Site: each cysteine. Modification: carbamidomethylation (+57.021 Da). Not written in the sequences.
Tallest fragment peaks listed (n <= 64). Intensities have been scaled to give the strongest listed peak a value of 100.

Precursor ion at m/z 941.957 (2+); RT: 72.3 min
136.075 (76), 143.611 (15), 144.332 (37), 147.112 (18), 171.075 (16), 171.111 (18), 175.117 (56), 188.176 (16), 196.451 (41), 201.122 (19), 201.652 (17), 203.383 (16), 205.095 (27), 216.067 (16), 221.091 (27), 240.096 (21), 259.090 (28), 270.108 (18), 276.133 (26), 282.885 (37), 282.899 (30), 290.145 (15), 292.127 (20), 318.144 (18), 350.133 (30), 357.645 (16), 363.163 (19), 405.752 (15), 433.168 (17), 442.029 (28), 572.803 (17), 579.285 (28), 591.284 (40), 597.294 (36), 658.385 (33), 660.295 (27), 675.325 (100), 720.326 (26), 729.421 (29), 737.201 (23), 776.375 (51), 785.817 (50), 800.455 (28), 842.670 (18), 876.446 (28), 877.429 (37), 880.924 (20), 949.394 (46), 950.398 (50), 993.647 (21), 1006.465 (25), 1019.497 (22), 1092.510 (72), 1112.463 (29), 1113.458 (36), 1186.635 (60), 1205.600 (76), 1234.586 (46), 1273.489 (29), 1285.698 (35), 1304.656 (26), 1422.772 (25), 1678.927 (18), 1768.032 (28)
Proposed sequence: ESAYQVLSQTTPENTSK
Reliability: fairly confident
Other contenders: n/a
Elemental formula: C79H127N21O32; Share of listed intensity explained: 28%; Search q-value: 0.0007; Precursor neutral mass: 1881.899 Da
Peaks accounted for:
136.08 Imm-Y
147.11 y1
270.11 b3-H2O
363.16 int(AYQ)
433.17 b4-H2O
660.30 b6-H2O
675.33 y6
776.38 y7
877.43 y8
1006.47 b9
1092.51 y10
1205.60 y11
1304.66 y12
Likely co-fragmented peptide: ALSTSHVDTAVAAPSSVLR/2 at m/z 941.51, with y1 175.12, b6 597.29, y6 658.39, y7 729.42, y8 800.46, y12 1186.64, y13 1285.70

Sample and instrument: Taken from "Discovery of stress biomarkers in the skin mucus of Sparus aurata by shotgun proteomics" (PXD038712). Sample from Sparus aurata. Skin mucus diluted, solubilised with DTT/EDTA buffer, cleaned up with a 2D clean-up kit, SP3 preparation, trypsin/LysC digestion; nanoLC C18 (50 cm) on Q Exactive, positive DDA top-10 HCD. The sample: material: skin mucus; treatment: repeated net-handling. The sample was digested using trypsin. MS used: Q Exactive.